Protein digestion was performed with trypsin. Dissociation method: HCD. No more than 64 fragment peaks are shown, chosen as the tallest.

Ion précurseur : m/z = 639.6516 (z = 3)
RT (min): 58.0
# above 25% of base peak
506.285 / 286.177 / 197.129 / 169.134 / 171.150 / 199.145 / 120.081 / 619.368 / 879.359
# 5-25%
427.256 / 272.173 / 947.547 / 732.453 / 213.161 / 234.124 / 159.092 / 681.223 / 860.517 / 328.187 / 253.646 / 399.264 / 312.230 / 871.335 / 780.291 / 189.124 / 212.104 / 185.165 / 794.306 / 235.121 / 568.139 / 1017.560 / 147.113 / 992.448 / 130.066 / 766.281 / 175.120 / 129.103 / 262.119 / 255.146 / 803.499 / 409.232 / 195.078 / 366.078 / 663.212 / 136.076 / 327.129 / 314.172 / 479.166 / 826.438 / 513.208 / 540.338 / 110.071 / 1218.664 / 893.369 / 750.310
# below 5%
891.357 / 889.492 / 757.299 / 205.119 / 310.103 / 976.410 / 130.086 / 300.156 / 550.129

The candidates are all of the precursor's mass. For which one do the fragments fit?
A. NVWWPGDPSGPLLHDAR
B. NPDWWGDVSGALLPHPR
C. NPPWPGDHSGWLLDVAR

Answer: B (NPDWWGDVSGALLPHPR). b and y ions that find a matching peak: 1 for A, 16 for B and 2 for C.

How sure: confident
Identified fragments: {"imm H": 110.071, "imm W": 159.092, "y1": 175.120, "b2-NH3": 195.078, "y3 2+": 205.119, "b2": 212.104, "y4 2+": 253.646, "y2-NH3": 255.146, "y2": 272.173, "b3-NH3": 310.103, "b3": 327.129, "y3": 409.232, "y4": 506.285, "b4": 513.208, "y5": 619.368, "y6": 732.453, "int. PDWWGD": 757.299, "y7": 803.499, "y8": 860.517, "b7": 871.335, "y9": 947.547, "y12": 1218.664}